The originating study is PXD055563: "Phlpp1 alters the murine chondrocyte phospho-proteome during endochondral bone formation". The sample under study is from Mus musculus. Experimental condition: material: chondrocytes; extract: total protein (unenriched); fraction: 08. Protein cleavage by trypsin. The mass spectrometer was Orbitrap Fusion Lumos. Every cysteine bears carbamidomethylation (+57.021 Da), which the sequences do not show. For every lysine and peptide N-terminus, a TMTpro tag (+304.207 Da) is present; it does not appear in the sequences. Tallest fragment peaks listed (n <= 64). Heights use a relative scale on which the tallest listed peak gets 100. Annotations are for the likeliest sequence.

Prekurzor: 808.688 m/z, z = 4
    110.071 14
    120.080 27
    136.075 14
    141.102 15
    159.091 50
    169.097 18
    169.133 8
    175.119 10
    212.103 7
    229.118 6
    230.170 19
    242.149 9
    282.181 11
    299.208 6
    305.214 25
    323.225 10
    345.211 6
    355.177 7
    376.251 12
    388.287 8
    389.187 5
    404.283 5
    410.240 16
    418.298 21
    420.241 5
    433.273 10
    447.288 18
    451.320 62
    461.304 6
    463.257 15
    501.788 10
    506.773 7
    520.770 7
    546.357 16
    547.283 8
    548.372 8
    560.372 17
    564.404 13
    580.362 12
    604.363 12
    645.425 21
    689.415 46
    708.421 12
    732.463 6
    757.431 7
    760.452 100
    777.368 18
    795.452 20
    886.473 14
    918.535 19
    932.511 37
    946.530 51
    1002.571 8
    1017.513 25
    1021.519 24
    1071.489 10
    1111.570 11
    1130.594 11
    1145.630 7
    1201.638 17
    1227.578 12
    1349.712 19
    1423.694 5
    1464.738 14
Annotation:
y1 +K: 451.320
y2 +E: 580.362
y3 +Q: 708.421
y4 +S: 795.452
y5 +H: 932.511
y8 +GGV: 1145.630
y10 +GF: 1349.712
y11 +N[+0.9840]: 1464.738
b1 +A: 376.251
b2 +A: 447.288
b3 +L: 560.372
b4 +E: 689.415
b5 +A: 760.452
b6 +W: 946.530
a6: 918.535
int(PA-CO): 141.102
int(PA): 169.097
int(VE): 229.118
int(LQ): 242.149
int(PAL): 282.181
int(AWP): 355.177
int(PALQ): 410.240
imm(H): 110.071
imm(F): 120.080
imm(W): 159.091
intact tag: 305.214
Best match: AALEAWPALQIAVEN[+0.9840]GFGGVHSQEK
P(correct): 0.95
Could also be: none
Mods: deamidation on N15
Chemical formula: C134[13C]14H229N33[15N]4O43
Intensity explained: 60%
Cleavages seen: 14 of 24
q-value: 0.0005
Species: Mus musculus
Precursor neutral mass: 3230.723 Da
Residues the ladder does not order: P7-E14, G16-F17, G18-V20